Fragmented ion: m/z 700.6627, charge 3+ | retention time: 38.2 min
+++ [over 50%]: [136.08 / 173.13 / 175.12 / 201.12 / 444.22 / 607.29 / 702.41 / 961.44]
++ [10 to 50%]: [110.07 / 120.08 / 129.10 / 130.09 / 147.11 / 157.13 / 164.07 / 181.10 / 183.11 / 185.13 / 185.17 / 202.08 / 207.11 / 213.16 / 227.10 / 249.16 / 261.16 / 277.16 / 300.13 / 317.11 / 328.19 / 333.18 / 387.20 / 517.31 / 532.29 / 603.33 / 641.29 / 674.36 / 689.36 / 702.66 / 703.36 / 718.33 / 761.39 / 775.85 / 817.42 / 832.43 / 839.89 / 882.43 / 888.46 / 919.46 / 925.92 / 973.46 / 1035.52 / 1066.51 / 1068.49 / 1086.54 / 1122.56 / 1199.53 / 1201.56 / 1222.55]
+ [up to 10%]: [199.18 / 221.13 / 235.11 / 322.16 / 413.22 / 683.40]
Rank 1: LVDVPEMSYTSEDQPHPR
Estimated probability: 90%
Modified residues: none
Molecular formula: C90H138N24O32S
Theoretical neutral mass: 2098.9630 Da
Precursor error: +1.6 ppm
Explained intensity: 12%
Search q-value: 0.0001
Stretches of unproven order: L1-V2, V4-P17
Fragment ions:
175.12,y1
213.16,b2
328.19,b3
185.17,a2
110.07,H immonium
136.08,Y immonium
Apparently also in the isolation window: SLMGESSEFVGEK (2+), giving y1 147.11, b2 201.12, y3 333.18, y8 882.43, y10 1068.49, y11 1199.53

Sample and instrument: Enzyme used for proteolysis: trypsin. Fragmentation = HCD.